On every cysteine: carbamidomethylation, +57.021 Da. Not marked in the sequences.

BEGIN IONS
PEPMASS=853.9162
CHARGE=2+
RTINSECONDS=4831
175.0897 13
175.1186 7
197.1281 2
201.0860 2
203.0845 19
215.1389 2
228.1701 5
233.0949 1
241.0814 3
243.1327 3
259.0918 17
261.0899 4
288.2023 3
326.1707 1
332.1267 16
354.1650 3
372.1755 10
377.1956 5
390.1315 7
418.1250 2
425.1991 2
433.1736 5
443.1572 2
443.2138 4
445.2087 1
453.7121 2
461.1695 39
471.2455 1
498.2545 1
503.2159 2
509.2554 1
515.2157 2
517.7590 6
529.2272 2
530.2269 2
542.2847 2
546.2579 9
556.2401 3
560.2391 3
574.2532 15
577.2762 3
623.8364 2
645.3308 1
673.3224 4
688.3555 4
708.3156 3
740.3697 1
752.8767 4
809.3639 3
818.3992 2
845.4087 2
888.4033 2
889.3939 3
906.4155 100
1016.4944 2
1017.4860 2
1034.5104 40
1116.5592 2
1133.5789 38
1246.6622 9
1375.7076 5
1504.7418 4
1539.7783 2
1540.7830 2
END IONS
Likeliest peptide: AMEEIVKPTMAEMAR
How sure: 99%
Elemental formula: C71H123N19O23S3; Calculated monoisotopic mass: 1705.8201 Da; Error: -1.3 ppm; Intensity explained: 93%; Cleavages seen: 12 of 14; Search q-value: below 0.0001; From protein: Phosphoribosylamine--glycine ligase (purD, Q5LTR8)
Ions assigned: a2 175.0897, y1 175.1186, int(AE) 201.0860, b2 203.0845, int(EI-28) 215.1389, int(VK) 228.1701, int(TM) 233.0949, int(EE-18) 241.0814, int(EI) 243.1327, int(EE) 259.0918, int(ME) 261.0899, b3 332.1267, int(EEI-18) 354.1650, int(EEI) 372.1755, y3 377.1956, int(MEE) 390.1315, a4 433.1736, b4-18 443.1572, y8^2 453.7121, b4 461.1695, int(EEIV) 471.2455, int(MEEI) 503.2159, y9^2 517.7590, int(PTMAE) 530.2269, a5 546.2579, b5-18 556.2401, b5 574.2532, y5 577.2762, y11^2 623.8364, a6 645.3308, b6 673.3224, y12^2 688.3555, y6 708.3156, y13^2 752.8767, y7 809.3639, y14^2 818.3992, p-17^2 845.4087, y8-18 888.4033, y8-17 889.3939, y8 906.4155, y9-18 1016.4944, y9-17 1017.4860, y9 1034.5104, y10-17 1116.5592, y10 1133.5789, y11 1246.6622, y12 1375.7076, y13 1504.7418

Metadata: Species in the dataset: Alteromonas macleodii and Ruegeria pomeroyi DSS-3. Experimental condition: strain: DSS-3; material: cells; medium: acetate. The proteins were cleaved with trypsin. The measurements were made on Orbitrap Fusion.